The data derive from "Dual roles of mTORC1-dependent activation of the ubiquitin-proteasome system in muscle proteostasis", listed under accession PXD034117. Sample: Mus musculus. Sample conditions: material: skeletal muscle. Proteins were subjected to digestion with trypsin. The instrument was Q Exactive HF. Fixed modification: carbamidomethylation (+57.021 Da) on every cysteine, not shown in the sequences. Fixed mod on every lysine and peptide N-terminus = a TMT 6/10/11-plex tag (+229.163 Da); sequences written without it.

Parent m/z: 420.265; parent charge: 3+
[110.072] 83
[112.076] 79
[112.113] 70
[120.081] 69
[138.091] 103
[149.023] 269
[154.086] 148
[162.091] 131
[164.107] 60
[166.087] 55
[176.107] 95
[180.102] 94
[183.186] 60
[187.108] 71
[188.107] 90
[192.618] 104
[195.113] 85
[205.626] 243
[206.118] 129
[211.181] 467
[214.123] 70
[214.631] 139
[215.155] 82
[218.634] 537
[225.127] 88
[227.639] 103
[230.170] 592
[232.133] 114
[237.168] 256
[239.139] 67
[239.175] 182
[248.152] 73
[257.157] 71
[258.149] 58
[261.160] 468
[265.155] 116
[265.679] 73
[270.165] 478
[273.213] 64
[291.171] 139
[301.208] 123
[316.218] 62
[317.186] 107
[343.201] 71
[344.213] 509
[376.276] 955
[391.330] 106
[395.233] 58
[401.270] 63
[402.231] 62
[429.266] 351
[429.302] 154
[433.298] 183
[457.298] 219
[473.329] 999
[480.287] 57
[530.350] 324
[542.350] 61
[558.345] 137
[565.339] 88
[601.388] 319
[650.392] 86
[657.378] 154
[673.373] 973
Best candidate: NITDIPK (95%)
Formula: C51[13C]8H101N11[15N]2O16
Explained intensity: 41%
Measured neutral mass: 1257.773 Da
Peak annotations: {"y2": 473.329, "b4": 673.373, "y1": 376.276, "whole tag": 230.170, "b1": 344.213, "a3": 530.350, "y2^2+": 237.168, "b2": 457.298, "a2": 429.302, "b3": 558.345, "a1": 316.218}